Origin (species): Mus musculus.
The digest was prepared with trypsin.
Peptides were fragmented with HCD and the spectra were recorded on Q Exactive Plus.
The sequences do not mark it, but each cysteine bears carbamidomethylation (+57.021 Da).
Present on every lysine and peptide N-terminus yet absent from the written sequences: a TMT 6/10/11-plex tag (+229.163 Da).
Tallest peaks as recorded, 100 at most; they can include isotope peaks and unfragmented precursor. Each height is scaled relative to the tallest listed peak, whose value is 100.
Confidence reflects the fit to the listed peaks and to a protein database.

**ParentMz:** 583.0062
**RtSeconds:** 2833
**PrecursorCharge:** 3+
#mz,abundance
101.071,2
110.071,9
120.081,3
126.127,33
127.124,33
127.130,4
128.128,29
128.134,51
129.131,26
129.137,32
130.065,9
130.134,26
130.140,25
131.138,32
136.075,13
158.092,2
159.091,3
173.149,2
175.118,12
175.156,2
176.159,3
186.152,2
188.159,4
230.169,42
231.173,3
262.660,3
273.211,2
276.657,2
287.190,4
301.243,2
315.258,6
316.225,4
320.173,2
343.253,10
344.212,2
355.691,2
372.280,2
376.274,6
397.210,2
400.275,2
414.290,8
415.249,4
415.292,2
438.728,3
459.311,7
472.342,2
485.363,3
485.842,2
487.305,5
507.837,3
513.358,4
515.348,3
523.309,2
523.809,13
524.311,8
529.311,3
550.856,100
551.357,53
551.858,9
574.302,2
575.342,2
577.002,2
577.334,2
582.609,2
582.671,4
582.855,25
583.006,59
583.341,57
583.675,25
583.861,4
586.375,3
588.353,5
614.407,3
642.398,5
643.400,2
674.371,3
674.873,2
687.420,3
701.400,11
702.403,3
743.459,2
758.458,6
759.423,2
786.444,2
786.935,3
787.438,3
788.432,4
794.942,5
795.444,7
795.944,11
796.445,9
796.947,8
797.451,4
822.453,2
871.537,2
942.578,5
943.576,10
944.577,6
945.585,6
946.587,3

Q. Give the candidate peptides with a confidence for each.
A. GLSVDSAQEVKR
Match confidence: 99%
Not ruled out: nothing close

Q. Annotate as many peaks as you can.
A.
| m/z | ion |
|---|---|
| 101.071 | imm Q |
| 126.127 | tag reporter |
| 127.124 | tag reporter |
| 127.130 | tag reporter |
| 128.128 | tag reporter |
| 128.134 | tag reporter |
| 129.131 | tag reporter |
| 129.137 | tag reporter |
| 130.134 | tag reporter |
| 130.140 | tag reporter |
| 131.138 | tag reporter |
| 158.092 | y1-NH3+ |
| 175.118 | y1+ |
| 230.169 | intact tag |
| 231.173 | intact tag isotope |
| 287.190 | b1+ |
| 316.225 | y3++ |
| 372.280 | a2+ |
| 400.275 | b2+ |
| 459.311 | a3+ |
| 487.305 | b3+ |
| 515.348 | y2-NH3+ |
| 523.809 | y7++ |
| 524.311 | y7++ isotope |
| 577.002 | precursor-H2O+++ |
| 577.334 | precursor-H2O+++ isotope |
| 583.006 | precursor+++ |
| 583.341 | precursor+++ isotope |
| 583.675 | precursor+++ 2nd isotope |
| 586.375 | b4+ |
| 674.371 | y10++ |
| 674.873 | y10++ isotope |
| 701.400 | b5+ |
| 702.403 | b5+ isotope |
| 743.459 | y4-NH3+ |
| 788.432 | b6+ |

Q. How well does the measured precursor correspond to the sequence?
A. The computed m/z is 583.0087; the error is therefore -4.2 ppm.

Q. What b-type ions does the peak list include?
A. b1, b2, b3, b4, b5 and b6.